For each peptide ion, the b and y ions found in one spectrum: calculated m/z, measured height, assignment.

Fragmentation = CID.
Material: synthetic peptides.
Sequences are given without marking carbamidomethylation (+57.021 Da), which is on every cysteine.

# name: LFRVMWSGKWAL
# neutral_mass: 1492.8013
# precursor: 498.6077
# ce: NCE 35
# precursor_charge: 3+
mz  Height  assignment
203.139  40  y2
258.668  20  b4^2
261.160  50  b2
287.671  30  y5^2
324.189  140  b5^2
331.187  240  y6^2
389.218  20  y3
417.261  759  b3
424.227  340  y7^2
460.744  390  b7^2
489.747  160  y8^2
516.329  60  b4
517.313  50  y4
539.281  10  y9^2
553.302  110  b9^2
574.335  529  y5
617.332  380  y10^2
646.342  90  b10^2
647.370  410  b5
661.367  659  y6
681.861  999  b11^2
690.866  190  y11^2
833.449  150  b6
847.446  170  y7
920.481  20  b7
978.487  10  y8
END

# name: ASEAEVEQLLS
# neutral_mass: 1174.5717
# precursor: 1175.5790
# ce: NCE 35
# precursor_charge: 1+
mz  Height  assignment
587.267  20  b6
589.319  10  y5
716.310  40  b7
844.368  100  b8
957.452  689  b9
1070.536  999  b10
END

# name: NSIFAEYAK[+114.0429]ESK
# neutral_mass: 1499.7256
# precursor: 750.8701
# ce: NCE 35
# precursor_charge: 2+
mz  Height  assignment
234.145  60  y2
315.166  340  b3
363.187  130  y3
420.217  10  y6^2
462.235  160  b4
484.738  30  y7^2
520.256  30  y8^2
533.272  70  b5
569.780  30  b9^2
593.791  200  y9^2
605.325  509  y4
634.301  70  b10^2
650.333  330  y10^2
662.314  140  b6
676.362  480  y5
677.817  140  b11^2
693.849  929  y11^2
825.378  100  b7
839.426  559  y6
896.415  180  b8
968.468  559  y7
1039.505  659  y8
1138.553  200  b9
1186.574  999  y9
1267.595  130  b10
1299.658  60  y10
1354.627  150  b11
END

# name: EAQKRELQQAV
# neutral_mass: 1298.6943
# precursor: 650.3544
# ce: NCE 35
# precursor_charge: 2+
mz  Height  assignment
317.182  81  y3
329.146  27  b3
371.696  27  b6^2
428.238  135  b7^2
445.241  54  y4
486.285  54  y8^2
492.267  108  b8^2
550.315  108  y9^2
556.296  405  b9^2
558.325  27  y5
585.833  378  y10^2
591.815  999  b10^2
613.342  189  b5
742.384  108  b6
843.468  270  y7
855.468  405  b7
971.563  81  y8
983.527  513  b8
END

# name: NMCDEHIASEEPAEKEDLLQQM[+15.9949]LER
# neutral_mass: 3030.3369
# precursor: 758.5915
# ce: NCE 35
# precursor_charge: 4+
mz  Height  assignment
246.091  20  b2
304.162  20  y2
346.673  40  y5^2
406.121  20  b3
410.703  30  y6^2
417.246  40  y3
450.671  10  b7^2
467.245  20  y7^2
486.189  40  b8^2
521.148  30  b4
523.787  10  y8^2
564.281  70  y4
572.626  290  y14^3
594.226  50  b10^2
615.640  10  y15^3
645.822  30  y10^2
650.191  90  b5
658.748  320  b11^2
662.600  20  b17^3
687.665  40  y17^3
692.340  210  y5
700.295  40  b18^3
709.869  30  y11^2
737.989  70  b19^3
742.793  60  b13^2
774.390  30  y12^2
780.675  20  b20^3
787.250  20  b6
794.725  30  y20^3
807.314  20  b14^2
809.909  40  y13^2
820.398  190  y6
823.362  50  b21^3
837.739  70  y21^3
858.435  879  y14^2
872.373  90  b22^3
876.082  90  y22^3
900.334  10  b7
910.068  50  b23^3
922.957  190  y15^2
929.425  999  y23^3
933.482  40  y7
935.883  30  b16^2
953.082  100  b24^3
971.371  100  b8
973.105  80  y24^3
987.478  50  y16^2
993.396  120  b17^2
1030.994  140  y17^2
1046.566  20  y8
1049.938  330  b18^2
1058.403  20  b9
1066.512  60  y18^2
1106.480  140  b19^2
1170.510  40  b20^2
1187.446  30  b10
1234.539  10  b21^2
1316.488  80  b11
END

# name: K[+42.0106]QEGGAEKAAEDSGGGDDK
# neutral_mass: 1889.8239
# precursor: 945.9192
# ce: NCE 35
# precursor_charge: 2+
mz  Height  assignment
299.171  90  b2
377.167  20  y3
428.214  130  b3
434.188  40  y4
471.238  20  b9^2
485.235  20  b4
491.210  90  y5
506.757  20  b10^2
542.257  30  b5
548.231  150  y6
613.294  40  b6
635.263  999  y7
700.818  10  b14^2
703.805  10  y15^2
732.316  110  y16^2
742.337  170  b7
750.290  400  y8
796.837  250  y17^2
815.353  70  b17^2
860.866  110  y18^2
870.432  130  b8
872.866  300  b18^2
879.333  240  y9
950.370  30  y10
1012.506  220  b10
1021.407  519  y11
1141.548  340  b11
1149.502  350  y12
1256.575  979  b12
1278.544  180  y13
1343.607  90  b13
1349.582  90  y14
1400.629  40  b14
1406.603  100  y15
1457.650  50  b15
1463.625  350  y16
1514.672  30  b16
1592.667  190  y17
1629.699  430  b17
1744.726  50  b18
END

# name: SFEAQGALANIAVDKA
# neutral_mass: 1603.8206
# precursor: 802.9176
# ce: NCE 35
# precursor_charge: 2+
mz  Height  assignment
333.177  170  y3
401.227  10  y8^2
432.245  230  y4
457.769  20  y9^2
493.287  10  y10^2
503.282  300  y5
521.798  20  y11^2
563.246  130  b5
585.828  50  y12^2
616.366  150  y6
620.267  100  b6
621.346  50  y13^2
685.867  130  y14^2
691.305  250  b7
730.409  460  y7
758.394  999  b15^2
759.402  160  y15^2
875.426  350  b9
914.531  350  y9
985.568  190  y10
989.469  110  b10
1042.589  490  y11
1102.553  320  b11
1170.648  10  y12
1173.590  300  b12
1241.685  20  y13
1272.658  430  b13
1370.727  20  y14
1387.685  250  b14
END

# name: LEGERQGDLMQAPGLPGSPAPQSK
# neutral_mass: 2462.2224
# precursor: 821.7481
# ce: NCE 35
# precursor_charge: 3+
mz  Height  assignment
434.730  90  y9^2
459.256  70  y4
491.272  20  y10^2
565.269  20  b10^2
568.309  589  y12^2
585.299  20  b5
603.828  130  y13^2
627.346  110  y6
629.298  90  b11^2
664.817  470  b12^2
667.857  50  y14^2
713.358  50  b6
714.378  40  y7
733.377  90  y15^2
741.854  110  b14^2
770.379  20  b7
771.400  40  y8
789.919  200  y16^2
798.396  999  b15^2
846.922  20  b16^2
847.433  20  y17^2
868.452  899  y9
875.433  10  b17^2
875.943  20  y18^2
885.406  30  b8
918.949  100  b18^2
967.475  20  b19^2
981.536  50  y10
998.490  30  b9
1002.994  110  b20^2
1018.023  20  y20^2
1038.558  50  y11
1051.520  20  b21^2
1111.055  40  y22^2
1115.550  20  b22^2
1129.531  60  b10
1135.611  529  y12
1206.648  60  y13
1257.589  60  b11
1328.626  240  b12
1334.706  10  y14
1595.785  40  b15
END

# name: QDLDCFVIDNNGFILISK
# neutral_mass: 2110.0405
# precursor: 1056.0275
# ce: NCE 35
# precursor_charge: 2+
mz  Height  assignment
347.229  70  y3
357.177  20  b3
460.313  170  y4
472.204  60  b4
503.290  20  y9^2
573.397  80  y5
617.346  30  y11^2
632.234  30  b5
720.465  50  y6
740.414  20  y13^2
777.487  120  y7
779.303  80  b6
820.429  30  y14^2
878.371  240  b7
891.530  130  y8
934.485  60  y16^2
991.455  270  b8
1005.573  350  y9
1106.482  100  b9
1120.600  969  y10
1220.525  40  b10
1233.684  999  y11
1332.752  360  y12
1334.568  60  b11
1391.590  20  b12
1479.821  140  y13
1538.658  50  b13
1639.851  100  y14
1651.742  70  b14
1754.878  50  y15
1764.826  60  b15
1867.962  10  y16
1877.910  90  b16
1964.942  10  b17
END